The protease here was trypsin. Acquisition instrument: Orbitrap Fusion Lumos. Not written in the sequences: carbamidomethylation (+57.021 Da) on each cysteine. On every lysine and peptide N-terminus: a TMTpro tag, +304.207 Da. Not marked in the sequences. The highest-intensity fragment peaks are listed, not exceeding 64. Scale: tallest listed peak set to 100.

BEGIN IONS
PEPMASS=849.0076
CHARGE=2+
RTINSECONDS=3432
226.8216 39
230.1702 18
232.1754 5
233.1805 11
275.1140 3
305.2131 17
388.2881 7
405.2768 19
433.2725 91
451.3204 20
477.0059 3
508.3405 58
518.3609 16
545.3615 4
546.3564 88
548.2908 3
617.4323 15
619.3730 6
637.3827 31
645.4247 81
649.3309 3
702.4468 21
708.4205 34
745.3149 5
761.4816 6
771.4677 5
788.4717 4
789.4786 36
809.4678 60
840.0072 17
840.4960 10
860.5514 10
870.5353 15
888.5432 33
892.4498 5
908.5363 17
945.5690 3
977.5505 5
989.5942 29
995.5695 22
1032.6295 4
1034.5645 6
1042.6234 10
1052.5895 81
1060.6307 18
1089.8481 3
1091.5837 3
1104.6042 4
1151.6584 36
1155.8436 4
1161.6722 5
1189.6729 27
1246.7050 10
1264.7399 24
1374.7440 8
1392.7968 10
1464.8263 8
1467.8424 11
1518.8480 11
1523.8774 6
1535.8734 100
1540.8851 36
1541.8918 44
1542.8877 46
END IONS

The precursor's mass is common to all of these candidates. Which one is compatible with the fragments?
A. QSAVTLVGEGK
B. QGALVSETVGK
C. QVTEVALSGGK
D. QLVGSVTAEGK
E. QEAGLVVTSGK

D, that is, QLVGSVTAEGK. b and y ions matched: 8 for A, 6 for B, 6 for C, 20 for D and 6 for E.

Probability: 99%
Fragment assignments:
intact tag: 305.2131
a1+: 405.2768
b1+: 433.2725
y1+: 451.3204
y2+: 508.3405
a2+: 518.3609
b2+: 546.3564
a3+: 617.4323
y3-H2O+: 619.3730
y3+: 637.3827
b3+: 645.4247
b4+: 702.4468
y4+: 708.4205
a5+: 761.4816
b5-H2O+: 771.4677
b5+: 789.4786
y5+: 809.4678
p-H2O++: 840.0072
p-NH3++: 840.4960
a6+: 860.5514
b6-H2O+: 870.5353
b6+: 888.5432
y6+: 908.5363
y7-H2O+: 977.5505
b7+: 989.5942
y7+: 995.5695
a8+: 1032.6295
b8-H2O+: 1042.6234
y8+: 1052.5895
b8+: 1060.6307
y9+: 1151.6584
a9+: 1161.6722
b9+: 1189.6729
b10+: 1246.7050
y10+: 1264.7399